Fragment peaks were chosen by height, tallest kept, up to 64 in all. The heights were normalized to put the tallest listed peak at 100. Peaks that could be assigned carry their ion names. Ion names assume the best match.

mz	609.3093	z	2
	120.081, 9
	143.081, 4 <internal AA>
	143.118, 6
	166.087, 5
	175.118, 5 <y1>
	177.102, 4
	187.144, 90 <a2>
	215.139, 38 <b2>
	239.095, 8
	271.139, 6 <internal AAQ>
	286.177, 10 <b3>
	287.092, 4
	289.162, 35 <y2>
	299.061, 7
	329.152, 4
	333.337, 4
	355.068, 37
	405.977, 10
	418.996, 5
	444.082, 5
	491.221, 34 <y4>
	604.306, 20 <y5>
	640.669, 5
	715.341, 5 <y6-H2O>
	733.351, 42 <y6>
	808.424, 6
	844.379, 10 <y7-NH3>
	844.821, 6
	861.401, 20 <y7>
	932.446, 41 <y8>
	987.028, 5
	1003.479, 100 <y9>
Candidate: TIAAQELSDNR
Confidence: 0.99
Molecular formula: C49H84N16O20; Monoisotopic mass: 1216.6048 Da; Precursor mass error: -0.6 ppm; Species: Homo sapiens; Neutral mass: 1216.604 Da

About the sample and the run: The sample under study is from Homo sapiens. Fragmentation mode: HCD.